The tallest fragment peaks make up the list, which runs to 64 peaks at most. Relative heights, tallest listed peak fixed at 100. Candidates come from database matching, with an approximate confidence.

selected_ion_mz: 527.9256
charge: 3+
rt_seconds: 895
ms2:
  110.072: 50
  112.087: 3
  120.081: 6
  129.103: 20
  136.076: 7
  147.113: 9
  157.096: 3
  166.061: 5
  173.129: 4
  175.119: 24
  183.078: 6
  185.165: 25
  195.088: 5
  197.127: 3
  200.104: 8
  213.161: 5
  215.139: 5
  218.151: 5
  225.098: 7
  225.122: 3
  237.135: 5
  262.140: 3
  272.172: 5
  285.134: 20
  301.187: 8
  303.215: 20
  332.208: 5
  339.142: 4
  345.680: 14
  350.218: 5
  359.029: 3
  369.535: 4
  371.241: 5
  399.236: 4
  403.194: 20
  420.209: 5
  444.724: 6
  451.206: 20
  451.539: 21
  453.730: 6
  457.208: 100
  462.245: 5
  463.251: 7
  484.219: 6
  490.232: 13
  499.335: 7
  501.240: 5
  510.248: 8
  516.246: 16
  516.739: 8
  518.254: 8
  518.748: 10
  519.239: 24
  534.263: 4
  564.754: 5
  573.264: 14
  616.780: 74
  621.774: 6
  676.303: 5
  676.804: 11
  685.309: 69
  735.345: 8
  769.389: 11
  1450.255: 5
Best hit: LVHSNPEDRETER (almost certain)
Precursor mass error: +0.4 ppm | Matched intensity: 57% | Bond coverage: 8 of 12 | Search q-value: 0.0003 | Taxon: Mus musculus
Fragment assignments: [(175.119, "y1"), (345.680, "y5++"), (403.194, "y6++"), (516.246, "y8++"), (573.264, "y9++"), (616.780, "y10++"), (685.309, "y11++"), (457.208, "y11+++"), (490.232, "y12+++"), (213.161, "b2"), (350.218, "b3"), (564.754, "y9-NH3++"), (676.303, "y11-H2O++"), (332.208, "b3-H2O"), (534.263, "b5-NH3"), (185.165, "a2"), (225.098, "internal HS"), (237.135, "internal VH"), (339.142, "internal HSN"), (110.072, "imm(H)"), (112.087, "imm(R-NH3)")]

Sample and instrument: The biological material was derived from Mus musculus. Sample conditions: strain: B16F10; material: cells; genotype: stable expression of TurboID-MFN2; extract: streptavidin pull-down of biotinylated proteins. The protease used was trypsin. The mass spectrometer used was Q Exactive, with HCD as the fragmentation method.